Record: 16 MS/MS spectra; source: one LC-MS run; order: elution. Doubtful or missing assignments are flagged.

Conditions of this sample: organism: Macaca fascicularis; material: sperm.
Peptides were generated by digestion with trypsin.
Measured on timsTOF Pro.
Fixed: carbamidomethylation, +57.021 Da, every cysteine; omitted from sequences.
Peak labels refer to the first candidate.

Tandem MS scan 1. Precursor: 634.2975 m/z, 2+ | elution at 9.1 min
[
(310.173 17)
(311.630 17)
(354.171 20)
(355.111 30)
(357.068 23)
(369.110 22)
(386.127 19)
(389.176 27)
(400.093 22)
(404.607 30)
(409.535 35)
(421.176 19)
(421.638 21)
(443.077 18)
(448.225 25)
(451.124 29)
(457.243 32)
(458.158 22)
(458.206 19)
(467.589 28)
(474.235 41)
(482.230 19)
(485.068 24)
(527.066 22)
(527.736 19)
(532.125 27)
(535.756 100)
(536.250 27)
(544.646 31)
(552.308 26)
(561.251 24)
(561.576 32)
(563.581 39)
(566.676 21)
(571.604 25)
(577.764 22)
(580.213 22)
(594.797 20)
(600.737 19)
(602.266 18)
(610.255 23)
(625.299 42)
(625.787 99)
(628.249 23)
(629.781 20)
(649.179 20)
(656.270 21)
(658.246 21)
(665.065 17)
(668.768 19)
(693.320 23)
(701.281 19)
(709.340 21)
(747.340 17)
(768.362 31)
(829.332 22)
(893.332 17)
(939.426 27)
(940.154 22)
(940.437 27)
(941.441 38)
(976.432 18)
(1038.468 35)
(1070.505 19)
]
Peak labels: no ion series assigned
Possible peptides: no reliable match

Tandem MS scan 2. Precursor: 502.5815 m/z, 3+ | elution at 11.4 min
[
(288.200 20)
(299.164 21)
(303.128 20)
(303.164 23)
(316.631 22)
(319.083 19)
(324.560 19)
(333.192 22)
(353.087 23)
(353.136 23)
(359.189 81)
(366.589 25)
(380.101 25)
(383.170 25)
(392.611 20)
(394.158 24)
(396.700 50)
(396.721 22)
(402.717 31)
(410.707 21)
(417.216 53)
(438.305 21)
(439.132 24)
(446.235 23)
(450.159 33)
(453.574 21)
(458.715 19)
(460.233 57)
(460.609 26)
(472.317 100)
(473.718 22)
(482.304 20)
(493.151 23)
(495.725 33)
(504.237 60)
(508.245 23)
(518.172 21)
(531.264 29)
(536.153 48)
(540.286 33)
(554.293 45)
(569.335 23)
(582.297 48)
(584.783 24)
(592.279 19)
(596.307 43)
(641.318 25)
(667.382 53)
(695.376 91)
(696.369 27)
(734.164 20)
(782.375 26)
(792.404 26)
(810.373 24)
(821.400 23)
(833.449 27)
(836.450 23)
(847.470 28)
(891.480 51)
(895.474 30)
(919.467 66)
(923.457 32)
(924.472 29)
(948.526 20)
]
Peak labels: no ion series assigned
Possible peptides: no reliable match

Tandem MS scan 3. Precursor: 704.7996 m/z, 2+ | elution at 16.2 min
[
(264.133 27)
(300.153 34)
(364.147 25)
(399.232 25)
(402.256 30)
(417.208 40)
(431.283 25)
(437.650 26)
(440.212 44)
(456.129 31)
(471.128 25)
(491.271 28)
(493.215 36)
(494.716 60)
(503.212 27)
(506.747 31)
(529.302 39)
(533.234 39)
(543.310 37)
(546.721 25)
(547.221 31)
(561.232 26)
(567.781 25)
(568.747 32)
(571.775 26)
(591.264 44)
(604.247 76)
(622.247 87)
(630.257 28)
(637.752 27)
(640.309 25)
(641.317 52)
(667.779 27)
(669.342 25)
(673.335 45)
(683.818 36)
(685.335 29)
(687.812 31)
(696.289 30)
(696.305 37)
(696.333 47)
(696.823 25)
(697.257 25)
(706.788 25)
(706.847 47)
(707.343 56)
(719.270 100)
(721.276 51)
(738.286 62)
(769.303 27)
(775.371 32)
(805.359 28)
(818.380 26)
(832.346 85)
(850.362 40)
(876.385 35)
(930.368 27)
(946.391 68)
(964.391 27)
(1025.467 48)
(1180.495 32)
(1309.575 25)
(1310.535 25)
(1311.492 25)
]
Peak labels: y4 at 493.215, y5 +E[Dehydrated] at 604.247, y6 +D at 719.270, y7 +I at 832.346, y8 +N at 946.391, y10 +AY at 1180.495, b3 +VEA at 300.153, b7 at 805.359, y9-NH3(2+) at 546.721, p-NH3(2+) at 696.289, EAY internal at 364.147, y9-NH3(2+) isotope at 547.221
Possible peptides:
- VEAYNIDE[Dehydrated]TCGR (confidence 60%)
- VEAYNID[Dehydrated]ETCGR (confidence 30%)

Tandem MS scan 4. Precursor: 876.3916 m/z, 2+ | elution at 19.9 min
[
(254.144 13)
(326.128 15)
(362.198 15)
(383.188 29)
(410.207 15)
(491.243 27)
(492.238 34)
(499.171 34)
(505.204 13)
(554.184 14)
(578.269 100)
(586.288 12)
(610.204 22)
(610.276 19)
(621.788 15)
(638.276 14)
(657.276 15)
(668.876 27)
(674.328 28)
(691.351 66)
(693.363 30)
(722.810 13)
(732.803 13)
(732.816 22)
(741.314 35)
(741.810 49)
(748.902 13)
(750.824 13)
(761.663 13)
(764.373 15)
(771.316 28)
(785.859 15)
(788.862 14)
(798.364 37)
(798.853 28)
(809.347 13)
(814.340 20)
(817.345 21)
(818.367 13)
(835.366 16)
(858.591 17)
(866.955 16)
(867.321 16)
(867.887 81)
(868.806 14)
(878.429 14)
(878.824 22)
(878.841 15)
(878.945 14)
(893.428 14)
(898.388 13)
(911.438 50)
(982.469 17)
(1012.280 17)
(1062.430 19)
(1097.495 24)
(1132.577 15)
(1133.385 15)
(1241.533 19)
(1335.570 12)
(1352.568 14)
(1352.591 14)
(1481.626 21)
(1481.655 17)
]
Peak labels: y3 +SQK at 362.198, y4 +E at 491.243, y5 +S at 578.269, y6 +L at 691.351, y8 +GY at 911.438, y9 +A at 982.469, y10 +D at 1097.495, y12 +GS at 1241.533, b3 +T[Dehydrated]GI at 254.144, b4 +E at 383.188, b10 at 898.388, y6-NH3 at 674.328, y8-H2O at 893.428, y13-NH3 at 1352.591, y14-NH3 at 1481.626, y14-NH3(2+) at 741.314, b7-NH3 at 638.276, p-NH3(2+) at 867.887, y14-NH3(2+) isotope at 741.810
Possible peptides:
- T[Dehydrated]GIEQGSDAGYLSESQK (confidence 80%)
- TGIE[Dehydrated]QGSDAGYLSESQK (confidence 10%)

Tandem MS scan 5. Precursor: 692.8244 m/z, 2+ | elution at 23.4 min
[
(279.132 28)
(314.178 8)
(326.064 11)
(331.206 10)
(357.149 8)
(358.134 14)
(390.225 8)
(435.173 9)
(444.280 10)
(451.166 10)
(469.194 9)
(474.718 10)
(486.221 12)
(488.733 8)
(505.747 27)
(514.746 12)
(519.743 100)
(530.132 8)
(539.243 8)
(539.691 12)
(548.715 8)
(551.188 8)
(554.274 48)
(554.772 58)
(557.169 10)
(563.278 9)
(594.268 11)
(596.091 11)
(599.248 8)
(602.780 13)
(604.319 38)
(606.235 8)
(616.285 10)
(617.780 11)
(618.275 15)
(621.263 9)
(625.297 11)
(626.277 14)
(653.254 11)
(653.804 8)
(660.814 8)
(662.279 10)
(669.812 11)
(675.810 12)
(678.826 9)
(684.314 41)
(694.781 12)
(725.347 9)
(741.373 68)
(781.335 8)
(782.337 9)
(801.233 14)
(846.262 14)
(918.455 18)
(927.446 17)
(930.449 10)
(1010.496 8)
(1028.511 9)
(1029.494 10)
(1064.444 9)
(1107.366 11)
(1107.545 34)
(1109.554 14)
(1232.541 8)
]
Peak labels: no ion series assigned
Possible peptides: none found

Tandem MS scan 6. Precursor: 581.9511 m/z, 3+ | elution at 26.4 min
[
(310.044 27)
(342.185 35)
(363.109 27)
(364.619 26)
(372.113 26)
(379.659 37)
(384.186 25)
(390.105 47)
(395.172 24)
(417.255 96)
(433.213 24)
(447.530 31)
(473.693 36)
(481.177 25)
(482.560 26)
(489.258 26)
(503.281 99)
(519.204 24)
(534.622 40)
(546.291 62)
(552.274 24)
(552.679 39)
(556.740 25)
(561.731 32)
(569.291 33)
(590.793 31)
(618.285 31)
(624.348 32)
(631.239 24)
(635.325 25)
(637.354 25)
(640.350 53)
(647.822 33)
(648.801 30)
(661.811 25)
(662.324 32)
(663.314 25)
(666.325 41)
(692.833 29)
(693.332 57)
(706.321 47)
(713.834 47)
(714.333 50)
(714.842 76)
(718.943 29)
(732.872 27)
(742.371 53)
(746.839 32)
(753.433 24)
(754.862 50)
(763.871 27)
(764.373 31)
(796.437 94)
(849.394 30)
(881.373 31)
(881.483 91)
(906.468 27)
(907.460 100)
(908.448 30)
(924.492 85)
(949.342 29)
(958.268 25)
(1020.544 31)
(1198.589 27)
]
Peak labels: y3 +AK[Carbamyl]R at 417.255, y4 +E at 546.291, y5(2+) +H at 342.185, y6 +L at 796.437, y7 +Q at 924.492, y11(2+) at 713.834, b4 at 433.213, b10 at 1198.589, y5-NH3 at 666.325, y7-H2O at 906.468, y7-NH3 at 907.460, y8-NH3 at 1020.544, y10-NH3(2+) at 647.822, y12-NH3(2+) at 754.862, b10-H2O(2+) at 590.793, DNC internal at 390.105, y11(2+) isotope at 714.333
Possible peptides:
- AFVDNCLQLHEAK[Carbamyl]R (confidence 90%)
Calculated monoisotopic mass: 1742.8522 Da | Matched intensity: 35%

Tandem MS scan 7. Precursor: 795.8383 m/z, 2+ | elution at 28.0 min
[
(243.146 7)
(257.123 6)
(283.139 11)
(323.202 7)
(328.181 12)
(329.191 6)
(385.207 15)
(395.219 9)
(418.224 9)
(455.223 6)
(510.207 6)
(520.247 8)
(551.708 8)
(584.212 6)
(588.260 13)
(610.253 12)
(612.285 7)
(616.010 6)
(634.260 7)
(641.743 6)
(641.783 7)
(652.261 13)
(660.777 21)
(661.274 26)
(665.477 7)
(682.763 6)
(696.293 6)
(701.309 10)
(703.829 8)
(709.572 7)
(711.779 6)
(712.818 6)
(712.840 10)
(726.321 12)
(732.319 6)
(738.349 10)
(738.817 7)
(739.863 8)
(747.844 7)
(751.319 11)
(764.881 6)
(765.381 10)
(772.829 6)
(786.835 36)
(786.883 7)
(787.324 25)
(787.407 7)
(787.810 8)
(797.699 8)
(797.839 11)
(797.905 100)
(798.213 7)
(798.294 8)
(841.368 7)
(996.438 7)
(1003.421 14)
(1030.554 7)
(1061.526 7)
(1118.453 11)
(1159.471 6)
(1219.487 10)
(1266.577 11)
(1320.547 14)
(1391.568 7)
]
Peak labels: y5 at 612.285, y6 +N at 726.321, y8 +YN at 1003.421, y9 +D at 1118.453, y10 +T at 1219.487, y10(2+) at 610.253, y11 +T at 1320.547, y11(2+) at 660.777, y12 +A at 1391.568, y12(2+) at 696.293, b7 at 588.260, b8 +Y at 751.319, y11-NH3(2+) at 652.261, b6-H2O at 455.223, p-H2O(2+) at 786.835, p-NH3(2+) at 787.324, y11(2+) isotope at 661.274
Possible peptides:
- GAAATTDYNNNHEGR (confidence 99%)
Calculated monoisotopic mass: 1589.6819 Da | Matched intensity: 35%

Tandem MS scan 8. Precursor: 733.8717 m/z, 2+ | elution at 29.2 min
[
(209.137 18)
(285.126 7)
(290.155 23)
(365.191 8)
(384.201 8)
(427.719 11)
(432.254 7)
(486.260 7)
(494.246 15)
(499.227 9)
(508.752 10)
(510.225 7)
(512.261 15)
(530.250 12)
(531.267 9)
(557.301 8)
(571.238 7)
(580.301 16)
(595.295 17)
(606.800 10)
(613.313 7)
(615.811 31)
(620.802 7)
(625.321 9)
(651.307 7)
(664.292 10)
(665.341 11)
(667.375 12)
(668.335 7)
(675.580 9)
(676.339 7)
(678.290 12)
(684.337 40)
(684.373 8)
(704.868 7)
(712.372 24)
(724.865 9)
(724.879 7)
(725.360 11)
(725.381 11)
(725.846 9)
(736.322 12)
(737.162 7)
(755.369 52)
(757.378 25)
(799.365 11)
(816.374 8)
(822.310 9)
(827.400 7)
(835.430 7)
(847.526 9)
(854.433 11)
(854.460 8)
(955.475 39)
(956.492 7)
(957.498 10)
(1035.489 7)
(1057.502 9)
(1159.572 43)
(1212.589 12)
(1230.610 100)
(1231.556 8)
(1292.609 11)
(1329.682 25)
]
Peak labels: y4 at 432.254, y6 +HD at 684.337, y7 +A at 755.369, y8 +V at 854.460, y8(2+) at 427.719, y9 +T at 955.475, y11 +GF at 1159.572, y11(2+) at 580.301, y12 +A at 1230.610, y12(2+) at 615.811, y13 +V at 1329.682, y13(2+) at 665.341, b4 at 365.191, b5 +F at 512.261, b6 +T at 613.313, b7 +V at 712.372, b10 +AHD at 1035.489, b13 +VSA at 1292.609, y5-NH3 at 530.250, y12-H2O at 1212.589, y12-H2O(2+) at 606.800, b3-H2O at 290.155, b5-H2O at 494.246, b6-H2O at 595.295, a2 at 209.137, a7 at 684.373, p-H2O(2+) at 724.879, p-NH3(2+) at 725.360, p-H2O(2+) isotope at 725.381
Possible peptides:
- HVAGFTVAHDVSAR (confidence 99%)
Calculated monoisotopic mass: 1465.7426 Da | Matched intensity: 65%

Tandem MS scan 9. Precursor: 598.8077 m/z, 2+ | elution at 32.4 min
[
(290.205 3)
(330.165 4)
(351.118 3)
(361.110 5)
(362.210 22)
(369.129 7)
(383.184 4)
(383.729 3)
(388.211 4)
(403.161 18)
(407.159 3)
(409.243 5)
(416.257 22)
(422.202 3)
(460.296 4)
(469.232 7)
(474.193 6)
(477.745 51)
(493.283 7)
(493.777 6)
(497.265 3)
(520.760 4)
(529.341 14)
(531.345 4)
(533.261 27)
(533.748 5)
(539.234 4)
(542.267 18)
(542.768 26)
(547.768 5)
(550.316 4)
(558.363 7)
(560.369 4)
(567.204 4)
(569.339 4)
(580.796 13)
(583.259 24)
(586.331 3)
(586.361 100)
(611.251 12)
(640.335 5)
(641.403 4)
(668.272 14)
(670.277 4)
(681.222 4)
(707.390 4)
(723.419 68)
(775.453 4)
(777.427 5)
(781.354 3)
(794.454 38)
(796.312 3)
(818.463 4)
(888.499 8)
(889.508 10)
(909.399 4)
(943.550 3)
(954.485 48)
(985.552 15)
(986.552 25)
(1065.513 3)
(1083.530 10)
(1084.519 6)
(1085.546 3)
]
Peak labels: y4 at 416.257, y5 +I at 529.341, y6 +G at 586.361, y7 +H at 723.419, y7(2+) at 362.210, y8 +A at 794.454, y9 +C at 954.485, y9(2+) at 477.745, y10 +E at 1083.530, y10(2+) at 542.267, b3 +IEC at 403.161, b4 +A at 474.193, b5 +H at 611.251, b6 +G at 668.272, b7 +I at 781.354, y6-NH3 at 569.339, y8-NH3 at 777.427, y9-NH3(2+) at 469.232, y10-H2O at 1065.513, y10-H2O(2+) at 533.261, y10-NH3(2+) at 533.748, a5 at 583.259, CAH internal at 369.129
Possible peptides:
- IECAHGIGAIR (confidence 99%)
Calculated monoisotopic mass: 1195.6132 Da | Matched intensity: 68%

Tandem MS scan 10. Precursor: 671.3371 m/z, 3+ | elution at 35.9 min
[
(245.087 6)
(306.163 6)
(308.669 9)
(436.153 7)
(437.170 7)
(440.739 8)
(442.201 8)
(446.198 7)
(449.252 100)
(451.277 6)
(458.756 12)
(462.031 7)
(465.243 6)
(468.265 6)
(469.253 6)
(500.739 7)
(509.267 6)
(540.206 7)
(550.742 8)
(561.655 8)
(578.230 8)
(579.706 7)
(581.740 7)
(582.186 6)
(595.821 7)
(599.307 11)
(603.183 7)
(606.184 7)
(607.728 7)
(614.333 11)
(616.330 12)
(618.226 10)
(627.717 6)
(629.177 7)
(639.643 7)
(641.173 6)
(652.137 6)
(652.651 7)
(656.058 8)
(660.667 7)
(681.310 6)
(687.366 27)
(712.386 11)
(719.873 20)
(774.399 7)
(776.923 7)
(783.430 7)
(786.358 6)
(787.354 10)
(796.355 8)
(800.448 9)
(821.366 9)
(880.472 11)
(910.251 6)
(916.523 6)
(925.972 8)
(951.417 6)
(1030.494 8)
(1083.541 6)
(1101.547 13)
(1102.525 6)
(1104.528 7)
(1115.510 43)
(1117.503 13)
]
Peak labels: y5 at 616.330, y5(2+) at 308.669, y7 +AL at 800.448, y8(2+) +P at 449.252, y13(2+) at 719.873, b7 at 786.358, b9(2+) +TL at 500.739, b10 +D at 1115.510, y4-NH3 at 468.265, y5-NH3 at 599.307, y6-NH3 at 712.386, y7-NH3 at 783.430, y8-NH3 at 880.472, y8-NH3(2+) at 440.739
Possible peptides:
- MATNRPDTLDPALMRPGR (confidence 90%)
Calculated monoisotopic mass: 2011.0091 Da | Matched intensity: 40%

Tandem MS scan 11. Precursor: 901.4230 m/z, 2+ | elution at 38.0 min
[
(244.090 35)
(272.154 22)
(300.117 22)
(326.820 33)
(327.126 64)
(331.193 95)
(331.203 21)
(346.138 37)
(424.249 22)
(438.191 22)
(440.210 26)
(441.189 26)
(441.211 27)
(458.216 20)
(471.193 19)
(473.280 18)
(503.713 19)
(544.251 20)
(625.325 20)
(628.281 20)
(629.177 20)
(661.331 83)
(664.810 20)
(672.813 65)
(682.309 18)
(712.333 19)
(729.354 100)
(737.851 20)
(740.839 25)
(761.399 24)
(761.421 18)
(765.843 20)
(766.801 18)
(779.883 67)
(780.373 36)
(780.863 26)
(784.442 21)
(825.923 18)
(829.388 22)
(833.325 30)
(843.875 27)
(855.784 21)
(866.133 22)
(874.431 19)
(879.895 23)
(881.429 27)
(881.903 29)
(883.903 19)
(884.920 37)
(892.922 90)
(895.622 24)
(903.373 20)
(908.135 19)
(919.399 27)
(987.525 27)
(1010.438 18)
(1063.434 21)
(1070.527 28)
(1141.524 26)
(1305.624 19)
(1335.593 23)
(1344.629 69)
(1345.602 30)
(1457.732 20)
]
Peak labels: y3 +PSK at 331.193, y6 +GCI at 661.331, y8 +NV at 874.431, y9 +L at 987.525, y13 at 1344.629, y13(2+) at 672.813, y14 +L at 1457.732, y14(2+) at 729.354, y15(2+) +T at 779.883, b2 +NE at 244.090, b4 +TL at 458.216, b11 at 1141.524, b3-H2O at 327.126, b4-H2O at 440.210, b4-NH3 at 441.189, p-NH3(2+) at 892.922
Possible peptides:
- NETLGGT[Dehydrated]CLNVGCIPSK (confidence 65%)
- other (confidence 35%)

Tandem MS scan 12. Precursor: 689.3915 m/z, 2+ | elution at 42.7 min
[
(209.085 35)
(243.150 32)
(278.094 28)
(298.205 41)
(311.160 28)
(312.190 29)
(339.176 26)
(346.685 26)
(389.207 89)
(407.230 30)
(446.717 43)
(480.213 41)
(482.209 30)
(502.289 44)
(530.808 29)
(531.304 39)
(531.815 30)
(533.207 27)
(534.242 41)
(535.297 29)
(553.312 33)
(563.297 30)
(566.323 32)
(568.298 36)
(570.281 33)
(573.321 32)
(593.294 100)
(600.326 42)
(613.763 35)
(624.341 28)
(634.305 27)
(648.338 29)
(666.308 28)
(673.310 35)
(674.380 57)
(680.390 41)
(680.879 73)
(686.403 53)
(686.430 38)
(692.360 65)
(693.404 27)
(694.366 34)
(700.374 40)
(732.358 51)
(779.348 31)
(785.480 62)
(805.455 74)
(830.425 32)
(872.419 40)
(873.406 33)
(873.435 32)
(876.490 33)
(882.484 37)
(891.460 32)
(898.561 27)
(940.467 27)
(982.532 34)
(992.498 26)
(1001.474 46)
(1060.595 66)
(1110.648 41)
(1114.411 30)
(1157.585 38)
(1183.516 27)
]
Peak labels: y4 at 389.207, y5 +L at 502.289, y6 +A at 573.321, y7 +I at 686.403, y8 +V at 785.480, y9 +I at 898.561, b5 at 480.213, b6 +I at 593.294, b7 +V at 692.360, b8 +I at 805.455, b9 +A at 876.490, b11 +LA at 1060.595, p-H2O(2+) at 680.390, p-NH3(2+) at 680.879
Possible peptides:
- QAS[Dehydrated]PNIVIALAGNK (confidence 80%)
- other (confidence 20%)

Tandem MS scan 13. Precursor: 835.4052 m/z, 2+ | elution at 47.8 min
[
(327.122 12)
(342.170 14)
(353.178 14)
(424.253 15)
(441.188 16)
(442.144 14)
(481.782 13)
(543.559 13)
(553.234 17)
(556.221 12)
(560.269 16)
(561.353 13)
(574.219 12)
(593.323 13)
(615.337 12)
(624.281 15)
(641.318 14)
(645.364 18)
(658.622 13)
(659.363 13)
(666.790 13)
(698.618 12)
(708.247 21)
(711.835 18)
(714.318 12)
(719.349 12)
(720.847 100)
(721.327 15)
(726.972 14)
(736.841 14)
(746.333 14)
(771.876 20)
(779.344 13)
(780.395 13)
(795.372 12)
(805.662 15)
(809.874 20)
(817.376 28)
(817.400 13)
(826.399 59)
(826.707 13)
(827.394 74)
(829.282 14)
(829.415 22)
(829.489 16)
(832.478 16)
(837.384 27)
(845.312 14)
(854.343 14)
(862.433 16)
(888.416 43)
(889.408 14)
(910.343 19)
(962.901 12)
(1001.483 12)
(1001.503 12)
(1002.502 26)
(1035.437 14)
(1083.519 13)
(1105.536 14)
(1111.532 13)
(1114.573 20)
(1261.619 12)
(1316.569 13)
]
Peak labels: y6 at 746.333, y7 +A at 817.376, y8 +A at 888.416, y9 +L at 1001.503, y10 +L at 1114.573, y13(2+) +PND at 720.847, b5 at 556.221, y13-H2O(2+) at 711.835, b11-NH3 at 1111.532, p-H2O(2+) at 826.399
Possible peptides:
- QTPNDLLAAGFEEHK (confidence 85%)
- other (confidence 15%)
Calculated monoisotopic mass: 1668.8107 Da | Matched intensity: 27%

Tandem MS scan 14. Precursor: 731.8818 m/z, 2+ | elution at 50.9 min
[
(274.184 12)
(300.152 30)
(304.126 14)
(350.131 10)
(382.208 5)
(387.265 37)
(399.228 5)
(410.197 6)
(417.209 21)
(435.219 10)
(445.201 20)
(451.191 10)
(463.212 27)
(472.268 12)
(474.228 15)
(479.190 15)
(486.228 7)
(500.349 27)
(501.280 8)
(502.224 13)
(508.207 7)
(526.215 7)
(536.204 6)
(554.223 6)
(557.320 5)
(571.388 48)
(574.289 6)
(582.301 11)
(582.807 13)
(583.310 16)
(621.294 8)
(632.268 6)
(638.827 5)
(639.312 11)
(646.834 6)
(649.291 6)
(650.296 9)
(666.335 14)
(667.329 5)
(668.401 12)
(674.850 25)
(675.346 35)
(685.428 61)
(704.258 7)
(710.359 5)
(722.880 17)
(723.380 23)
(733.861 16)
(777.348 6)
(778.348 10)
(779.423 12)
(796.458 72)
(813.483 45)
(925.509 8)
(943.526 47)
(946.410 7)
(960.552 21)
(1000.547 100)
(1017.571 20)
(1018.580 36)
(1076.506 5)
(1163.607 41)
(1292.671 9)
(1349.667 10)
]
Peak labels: no ion series assigned
Possible peptides: not identified

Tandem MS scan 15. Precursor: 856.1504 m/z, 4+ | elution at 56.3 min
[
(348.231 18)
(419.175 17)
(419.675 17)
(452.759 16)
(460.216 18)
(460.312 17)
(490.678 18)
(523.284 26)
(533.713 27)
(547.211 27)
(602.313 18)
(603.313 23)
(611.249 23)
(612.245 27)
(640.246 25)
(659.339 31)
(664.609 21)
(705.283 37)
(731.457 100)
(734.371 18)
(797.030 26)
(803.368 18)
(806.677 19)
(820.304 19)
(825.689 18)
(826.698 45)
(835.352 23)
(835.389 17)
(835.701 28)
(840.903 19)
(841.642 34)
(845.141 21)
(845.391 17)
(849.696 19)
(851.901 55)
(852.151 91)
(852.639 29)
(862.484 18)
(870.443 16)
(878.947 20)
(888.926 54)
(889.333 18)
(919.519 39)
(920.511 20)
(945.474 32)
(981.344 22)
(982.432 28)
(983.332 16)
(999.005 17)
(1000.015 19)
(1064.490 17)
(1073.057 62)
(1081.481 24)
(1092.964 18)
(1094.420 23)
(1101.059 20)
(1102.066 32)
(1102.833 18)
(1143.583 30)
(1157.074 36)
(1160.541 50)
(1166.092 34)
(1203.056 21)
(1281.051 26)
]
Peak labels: y4 at 460.312, y7 +GTL at 731.457, y8 +M at 862.484, y9 +G at 919.519, y11(2+) +GS[Dehydrated] at 523.284, y13(2+) +GT at 602.313, y15(2+) +GG at 659.339, y21(2+) at 999.005, y23(2+) +GF at 1101.059, y23(3+) at 734.371, b6 at 705.283, b7 +D at 820.304, b8(2+) +C at 490.678, b9(2+) +L at 547.211, b10(2+) +Q at 611.249, b17(3+) at 664.609, b19(2+) +LG at 1081.481, p-NH3(4+) at 851.901, p-NH3(4+) isotope at 852.151
Possible peptides:
- KEAESCDCLQGFQLTHSLGGGTGS[Dehydrated]GMGTLLISK (confidence 15%)
- KEAESCDCLQGFQLTHSLGGGTGS[Dehydrated]GMGTLLLSK (confidence 15%)
- KEAESCDCLQGFQLTHSLGGGT[Dehydrated]GSGMGTLLISK (confidence 10%)
- other (confidence 60%)

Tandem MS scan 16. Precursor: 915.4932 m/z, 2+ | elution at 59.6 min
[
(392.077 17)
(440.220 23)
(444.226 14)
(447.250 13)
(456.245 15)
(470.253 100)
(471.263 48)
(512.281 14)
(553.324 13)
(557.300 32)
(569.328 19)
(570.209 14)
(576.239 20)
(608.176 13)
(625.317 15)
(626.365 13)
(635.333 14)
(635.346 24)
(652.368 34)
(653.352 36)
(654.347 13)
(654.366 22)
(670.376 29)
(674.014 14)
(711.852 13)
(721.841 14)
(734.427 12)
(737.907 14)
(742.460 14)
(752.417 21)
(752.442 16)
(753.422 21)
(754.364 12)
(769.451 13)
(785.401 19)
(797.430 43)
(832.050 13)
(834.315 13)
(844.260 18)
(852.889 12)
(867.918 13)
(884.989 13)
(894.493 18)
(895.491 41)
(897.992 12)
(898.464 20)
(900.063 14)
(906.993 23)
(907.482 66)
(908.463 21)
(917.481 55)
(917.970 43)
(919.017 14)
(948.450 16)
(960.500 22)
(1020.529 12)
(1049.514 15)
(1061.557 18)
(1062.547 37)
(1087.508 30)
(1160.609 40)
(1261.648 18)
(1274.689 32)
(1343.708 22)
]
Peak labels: y4 at 470.253, y5 +V at 569.328, y7 +DL at 797.430, y8 +Y at 960.500, y9 +T at 1061.557, y10 +V at 1160.609, b4 at 456.245, b5 +T at 557.300, b6 +L at 670.376, b7 +V at 769.451, b11 at 1261.648, b6-H2O at 652.368, b6-NH3 at 653.352, b7-NH3 at 752.442, b12-NH3 at 1343.708, b14-NH3(2+) at 785.401, p-NH3(2+) at 906.993
Possible peptides:
- K[Carbamyl]GINTLVTYDLVPEPK (confidence 40%)
- other (confidence 60%)